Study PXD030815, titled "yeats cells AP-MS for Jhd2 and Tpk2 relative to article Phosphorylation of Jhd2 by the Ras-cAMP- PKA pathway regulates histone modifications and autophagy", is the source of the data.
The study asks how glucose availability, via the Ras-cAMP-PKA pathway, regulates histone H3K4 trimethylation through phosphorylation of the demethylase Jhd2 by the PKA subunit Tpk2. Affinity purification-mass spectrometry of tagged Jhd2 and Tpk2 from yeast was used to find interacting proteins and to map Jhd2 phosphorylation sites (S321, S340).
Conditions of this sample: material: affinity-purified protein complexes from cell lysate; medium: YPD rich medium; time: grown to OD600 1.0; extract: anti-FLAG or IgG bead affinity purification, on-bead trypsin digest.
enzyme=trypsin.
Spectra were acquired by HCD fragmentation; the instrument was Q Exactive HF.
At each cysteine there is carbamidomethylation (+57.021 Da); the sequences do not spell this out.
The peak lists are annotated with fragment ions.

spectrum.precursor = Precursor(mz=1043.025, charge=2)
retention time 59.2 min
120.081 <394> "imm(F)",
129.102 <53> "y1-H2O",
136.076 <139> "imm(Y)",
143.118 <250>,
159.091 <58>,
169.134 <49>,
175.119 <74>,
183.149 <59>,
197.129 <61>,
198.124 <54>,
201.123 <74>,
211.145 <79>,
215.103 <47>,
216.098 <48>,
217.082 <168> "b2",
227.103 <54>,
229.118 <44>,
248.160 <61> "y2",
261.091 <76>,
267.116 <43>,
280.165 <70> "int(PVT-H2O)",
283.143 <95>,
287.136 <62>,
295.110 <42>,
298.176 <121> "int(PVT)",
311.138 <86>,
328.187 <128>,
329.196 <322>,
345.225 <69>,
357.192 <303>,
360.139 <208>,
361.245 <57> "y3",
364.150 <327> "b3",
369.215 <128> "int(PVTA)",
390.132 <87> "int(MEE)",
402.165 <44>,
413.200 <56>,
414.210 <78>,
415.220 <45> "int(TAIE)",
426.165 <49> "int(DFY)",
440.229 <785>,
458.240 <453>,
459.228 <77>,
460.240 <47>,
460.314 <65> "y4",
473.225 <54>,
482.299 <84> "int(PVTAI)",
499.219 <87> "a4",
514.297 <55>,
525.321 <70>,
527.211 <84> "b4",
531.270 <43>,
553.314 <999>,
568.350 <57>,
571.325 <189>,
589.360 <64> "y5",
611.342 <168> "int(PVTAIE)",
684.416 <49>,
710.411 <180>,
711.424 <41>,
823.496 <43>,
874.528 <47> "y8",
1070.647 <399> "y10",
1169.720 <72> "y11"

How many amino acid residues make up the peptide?
A total of 18 residues.

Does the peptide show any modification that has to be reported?
No.

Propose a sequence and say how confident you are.
TDFYMEEVPVTAIEVITK (99%)

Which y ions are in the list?
y2, y3, y4, y5, y8, y10 and y11.

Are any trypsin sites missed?
Zero.

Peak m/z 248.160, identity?
The signal at m/z 248.160 is annotated y2: the last 2 residues (TK), charge 1+.

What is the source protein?
Antiviral helicase SKI2 (SKI2, P35207), residues 968 to 985.